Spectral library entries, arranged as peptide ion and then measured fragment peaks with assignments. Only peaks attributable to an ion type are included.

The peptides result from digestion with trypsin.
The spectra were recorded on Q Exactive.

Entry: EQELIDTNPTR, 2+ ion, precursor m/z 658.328
102.06 [174] <a(1)>;
175.12 [218] <y(1)>;
212.10 [195] <int NP>;
229.12 [37] <int ID>;
240.10 [983] <b(2)-H2O>;
241.08 [146] <b(2)-NH3>;
258.11 [257] <b(2)>;
330.17 [39] <int IDT>;
356.19 [222] <y(3)-NH3>;
369.14 [820] <b(3)-H2O>;
373.22 [272] <y(3)>;
387.15 [142] <b(3)>;
482.22 [179] <b(4)-H2O>;
487.26 [72] <y(4)>;
588.31 [821] <y(5)>;
685.32 [43] <y(6)-H2O>;
703.34 [1000] <y(6)>;
816.42 [861] <y(7)>;
929.50 [403] <y(8)>;
1058.54 [475] <y(9)>
Estimated confidence: 99%